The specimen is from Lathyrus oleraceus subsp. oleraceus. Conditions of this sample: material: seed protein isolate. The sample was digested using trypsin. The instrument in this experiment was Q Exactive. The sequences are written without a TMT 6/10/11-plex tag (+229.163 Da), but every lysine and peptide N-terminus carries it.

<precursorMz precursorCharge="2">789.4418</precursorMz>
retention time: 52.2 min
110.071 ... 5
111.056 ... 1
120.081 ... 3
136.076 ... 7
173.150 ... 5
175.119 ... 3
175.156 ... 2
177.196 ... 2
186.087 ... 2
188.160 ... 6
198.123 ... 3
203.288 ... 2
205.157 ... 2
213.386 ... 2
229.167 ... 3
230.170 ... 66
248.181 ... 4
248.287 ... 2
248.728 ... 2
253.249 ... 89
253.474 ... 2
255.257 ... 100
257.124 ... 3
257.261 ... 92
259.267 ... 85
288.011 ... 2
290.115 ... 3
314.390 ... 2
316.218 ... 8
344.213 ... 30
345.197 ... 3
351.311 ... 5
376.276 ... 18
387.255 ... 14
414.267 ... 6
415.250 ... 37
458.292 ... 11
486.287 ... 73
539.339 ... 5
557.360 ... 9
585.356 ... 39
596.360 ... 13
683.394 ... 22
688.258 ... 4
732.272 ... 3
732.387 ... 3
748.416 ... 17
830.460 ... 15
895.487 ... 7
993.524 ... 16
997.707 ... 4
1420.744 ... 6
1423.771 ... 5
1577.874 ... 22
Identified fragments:
486.287 b3
230.170 tag ion
585.356 b4
415.250 b2
344.213 b1
683.394 y4
1577.874 p
376.276 y1
748.416 b5
993.524 y6
830.460 y5
387.255 a2
596.360 y3
458.292 a3
557.360 a4
316.218 a1
136.076 Y immonium
895.487 b6
539.339 y2
120.081 F immonium
Leading candidate: NAAVYFSGYK
Confidence: 0.99
Formula: C69[13C]8H114N14[15N]2O19
Precursor mass error: +2.2 ppm
Matched intensity: 48%
Source protein: Histone deacetylase hdt1 (KIW84_074497, A0A9D4VRF6)
Residues: 91-100
Protein's organism: Pisum sativum
Order taken from the database: none